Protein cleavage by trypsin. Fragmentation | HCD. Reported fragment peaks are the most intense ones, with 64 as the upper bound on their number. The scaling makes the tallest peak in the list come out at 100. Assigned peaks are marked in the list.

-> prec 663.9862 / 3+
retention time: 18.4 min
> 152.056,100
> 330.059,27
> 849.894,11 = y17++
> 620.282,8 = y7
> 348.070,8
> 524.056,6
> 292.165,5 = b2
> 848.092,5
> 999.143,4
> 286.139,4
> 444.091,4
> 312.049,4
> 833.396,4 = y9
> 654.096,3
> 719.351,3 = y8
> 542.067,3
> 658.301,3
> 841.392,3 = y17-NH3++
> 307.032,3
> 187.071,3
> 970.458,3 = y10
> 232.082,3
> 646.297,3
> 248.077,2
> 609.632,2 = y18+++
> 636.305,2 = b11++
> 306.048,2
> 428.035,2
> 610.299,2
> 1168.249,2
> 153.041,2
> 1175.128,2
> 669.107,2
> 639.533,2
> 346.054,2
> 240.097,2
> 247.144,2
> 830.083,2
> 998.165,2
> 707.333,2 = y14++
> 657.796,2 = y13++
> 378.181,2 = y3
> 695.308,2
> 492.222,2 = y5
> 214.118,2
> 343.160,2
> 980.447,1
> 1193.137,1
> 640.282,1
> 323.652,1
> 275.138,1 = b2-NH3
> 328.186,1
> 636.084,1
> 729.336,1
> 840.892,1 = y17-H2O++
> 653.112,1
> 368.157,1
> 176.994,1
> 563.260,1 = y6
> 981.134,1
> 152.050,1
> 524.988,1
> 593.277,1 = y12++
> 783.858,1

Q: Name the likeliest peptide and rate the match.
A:
1. YKGEVVENTHNVGAGGC[Carbamidomethyl]AK	99%